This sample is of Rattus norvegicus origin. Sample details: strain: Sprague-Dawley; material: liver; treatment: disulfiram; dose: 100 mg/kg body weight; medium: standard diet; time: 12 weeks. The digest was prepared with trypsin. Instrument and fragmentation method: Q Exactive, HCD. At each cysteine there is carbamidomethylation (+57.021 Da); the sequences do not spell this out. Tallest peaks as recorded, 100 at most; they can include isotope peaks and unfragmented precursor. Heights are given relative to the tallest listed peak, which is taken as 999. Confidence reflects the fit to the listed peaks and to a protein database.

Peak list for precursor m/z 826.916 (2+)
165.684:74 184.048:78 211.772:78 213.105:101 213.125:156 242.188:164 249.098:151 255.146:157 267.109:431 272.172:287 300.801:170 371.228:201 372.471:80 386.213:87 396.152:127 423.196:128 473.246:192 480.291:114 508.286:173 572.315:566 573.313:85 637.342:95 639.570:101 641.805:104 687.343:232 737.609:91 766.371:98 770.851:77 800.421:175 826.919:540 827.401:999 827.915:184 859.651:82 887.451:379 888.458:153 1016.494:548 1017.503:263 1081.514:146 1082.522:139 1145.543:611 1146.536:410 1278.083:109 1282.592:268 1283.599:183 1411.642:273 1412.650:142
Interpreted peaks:
m/z 1145.543: y10
m/z 572.315: y5
m/z 1016.494: y9
m/z 826.919: parent++
m/z 267.109: internal EH
m/z 1146.536: y10 13C
m/z 887.451: y8
m/z 272.172: y2
m/z 1411.642: y12
m/z 1282.592: y11
m/z 1017.503: y9 13C
m/z 687.343: y6
m/z 371.228: b3
m/z 473.246: y4
m/z 1283.599: y11 13C
m/z 800.421: y7
m/z 508.286: b4
m/z 242.188: b2
m/z 255.146: y2-NH3
m/z 888.458: y8 13C
m/z 249.098: internal EH-H2O
m/z 1081.514: b9
m/z 1412.650: y12 13C
m/z 1082.522: b9 13C
m/z 396.152: internal EHE
m/z 480.291: a4
m/z 641.805: y11++
m/z 766.371: b6
m/z 386.213: y3
m/z 573.313: y5 13C
Sequence: IKEHEESLDVSNPR (firm, 99%)
Modified residues: none
Monoisotopic mass: 1651.8166 Da
Share of listed intensity explained: 74%
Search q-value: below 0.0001
Observed mass: 1651.817 Da